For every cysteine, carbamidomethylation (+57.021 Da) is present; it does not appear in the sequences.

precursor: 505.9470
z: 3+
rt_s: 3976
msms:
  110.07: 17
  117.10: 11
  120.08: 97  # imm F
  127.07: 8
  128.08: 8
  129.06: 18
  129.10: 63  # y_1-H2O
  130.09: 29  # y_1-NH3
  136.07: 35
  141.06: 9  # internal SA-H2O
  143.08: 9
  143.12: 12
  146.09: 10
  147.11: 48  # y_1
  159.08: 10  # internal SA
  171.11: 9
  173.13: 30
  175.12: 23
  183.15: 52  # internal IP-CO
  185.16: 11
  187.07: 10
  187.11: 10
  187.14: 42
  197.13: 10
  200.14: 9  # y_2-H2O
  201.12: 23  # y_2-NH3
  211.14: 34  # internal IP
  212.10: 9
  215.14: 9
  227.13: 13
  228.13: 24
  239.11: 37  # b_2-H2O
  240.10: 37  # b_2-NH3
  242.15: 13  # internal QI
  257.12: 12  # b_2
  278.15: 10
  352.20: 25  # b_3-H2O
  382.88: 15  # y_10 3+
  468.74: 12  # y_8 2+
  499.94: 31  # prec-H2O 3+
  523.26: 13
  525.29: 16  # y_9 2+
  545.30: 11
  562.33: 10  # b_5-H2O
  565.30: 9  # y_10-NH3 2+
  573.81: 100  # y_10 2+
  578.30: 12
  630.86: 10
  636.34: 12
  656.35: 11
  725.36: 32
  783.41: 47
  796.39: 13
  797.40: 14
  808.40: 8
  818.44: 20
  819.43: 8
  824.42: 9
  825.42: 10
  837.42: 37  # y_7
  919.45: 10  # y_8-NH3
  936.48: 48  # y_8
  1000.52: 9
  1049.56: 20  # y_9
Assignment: QQIPLVNDRFSAK
Reliability: confident
Molecular formula: C67H110N20O20; Share of listed intensity explained: 58%; Backbone bonds with an ion: 6 of 12; Observed mass: 1514.819 Da; Residues the ladder does not order: N7-A12

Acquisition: Sample conditions: organism: bacterioplankton community (unclassified bacteria); material: seawater, 0.2-3 µm filter fraction (free-living bacteria); setting: coastal North Sea, 1 m depth, spring phytoplankton bloom; time: sampling day 7; time of day: 9 pm (late); fraction: gel slice 19. Digestion protease: trypsin. MS instrument: Q Exactive | fragmentation: HCD.